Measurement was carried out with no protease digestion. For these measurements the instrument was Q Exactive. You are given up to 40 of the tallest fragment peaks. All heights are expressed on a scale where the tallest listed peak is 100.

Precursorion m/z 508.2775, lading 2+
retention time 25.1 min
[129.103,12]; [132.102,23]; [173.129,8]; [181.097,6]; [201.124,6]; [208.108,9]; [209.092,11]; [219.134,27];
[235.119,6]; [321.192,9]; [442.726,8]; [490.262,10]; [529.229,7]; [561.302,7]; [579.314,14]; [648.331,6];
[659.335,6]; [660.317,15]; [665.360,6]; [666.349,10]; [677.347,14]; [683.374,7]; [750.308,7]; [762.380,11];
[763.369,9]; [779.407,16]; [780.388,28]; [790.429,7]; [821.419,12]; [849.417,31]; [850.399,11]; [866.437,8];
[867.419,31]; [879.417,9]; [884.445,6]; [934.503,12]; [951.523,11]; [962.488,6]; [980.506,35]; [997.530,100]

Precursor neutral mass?
1014.540 Da, obtained as 2 × (m/z − 1.00728).

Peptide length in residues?
Length: 9 residues.

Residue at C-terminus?
Leucine or isoleucine (L/I).

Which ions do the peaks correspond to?
132.102 y1 +L, 219.134 y2 +S, 677.347 y6, 790.429 y7 +I, 683.374 b6, 884.445 b8 +NS, 442.726 b8²⁺, 201.124 y2-H2O, 659.335 y6-H2O, 660.317 y6-NH3, 208.108 b2-H2O, 209.092 b2-NH3, 321.192 b3-H2O, 579.314 b5-NH3, 665.360 b6-H2O, 666.349 b6-NH3, 779.407 b7-H2O, 780.388 b7-NH3, 866.437 b8-H2O, 867.419 b8-NH3

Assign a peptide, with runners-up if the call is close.
QPIKESNSL, probability 0.99